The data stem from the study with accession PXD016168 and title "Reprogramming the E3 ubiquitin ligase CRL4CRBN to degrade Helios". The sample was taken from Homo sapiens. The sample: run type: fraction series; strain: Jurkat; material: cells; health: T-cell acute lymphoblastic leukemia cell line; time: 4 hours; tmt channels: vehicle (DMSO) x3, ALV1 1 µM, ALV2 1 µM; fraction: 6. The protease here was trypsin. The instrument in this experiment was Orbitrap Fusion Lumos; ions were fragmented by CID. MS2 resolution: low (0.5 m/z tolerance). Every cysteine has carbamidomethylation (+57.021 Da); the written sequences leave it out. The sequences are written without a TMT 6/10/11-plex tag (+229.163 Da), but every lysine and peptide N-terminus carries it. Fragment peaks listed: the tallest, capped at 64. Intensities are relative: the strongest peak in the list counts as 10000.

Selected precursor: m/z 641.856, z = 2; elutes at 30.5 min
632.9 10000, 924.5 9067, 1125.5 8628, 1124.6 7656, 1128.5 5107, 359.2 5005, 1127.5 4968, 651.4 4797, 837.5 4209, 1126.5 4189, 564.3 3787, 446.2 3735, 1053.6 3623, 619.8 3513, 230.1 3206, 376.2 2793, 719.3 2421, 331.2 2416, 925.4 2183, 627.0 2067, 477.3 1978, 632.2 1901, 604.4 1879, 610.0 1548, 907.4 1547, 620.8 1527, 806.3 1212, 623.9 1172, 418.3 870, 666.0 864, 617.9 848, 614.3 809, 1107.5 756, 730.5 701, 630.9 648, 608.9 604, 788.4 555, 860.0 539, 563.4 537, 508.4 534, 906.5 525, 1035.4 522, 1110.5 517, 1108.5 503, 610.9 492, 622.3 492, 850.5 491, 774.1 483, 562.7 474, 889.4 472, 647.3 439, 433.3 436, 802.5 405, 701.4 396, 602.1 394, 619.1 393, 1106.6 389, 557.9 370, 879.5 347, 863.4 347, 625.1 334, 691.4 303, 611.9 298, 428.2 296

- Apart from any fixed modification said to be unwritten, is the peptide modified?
  None.

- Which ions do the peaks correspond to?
  376.2 -> y1 +K | 477.3 -> y2 +T | 564.3 -> y3 +S | 651.4 -> y4 +S | 837.5 -> y5 +W | 924.5 -> y6 +S | 359.2 -> b1 +E | 446.2 -> b2 +S | 632.2 -> b3 +W | 719.3 -> b4 +S | 806.3 -> b5 +S | 907.4 -> b6 +T | 906.5 -> y6-H2O | 428.2 -> b2-H2O | 614.3 -> b3-H2O | 701.4 -> b4-H2O | 788.4 -> b5-H2O | 889.4 -> b6-H2O | 331.2 -> a1 | 418.3 -> a2 | 604.4 -> a3 | 691.4 -> a4 | 879.5 -> a6 | 632.9 -> parent-H2O 2+ | 925.4 -> y6 isotope

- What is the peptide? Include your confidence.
  ESWSSTK (0.99)

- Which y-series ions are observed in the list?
  y1, y2, y3, y4, y5 and y6.

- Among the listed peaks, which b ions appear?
  b1, b2, b3, b4, b5 and b6.

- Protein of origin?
  Pre-mRNA cleavage complex 2 protein Pcf11 (PCF11, O94913), residues 623 to 629.

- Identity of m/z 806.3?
  Peak at m/z 806.3, assigned b5: the first 5 residues (ESWSS), charge 1+.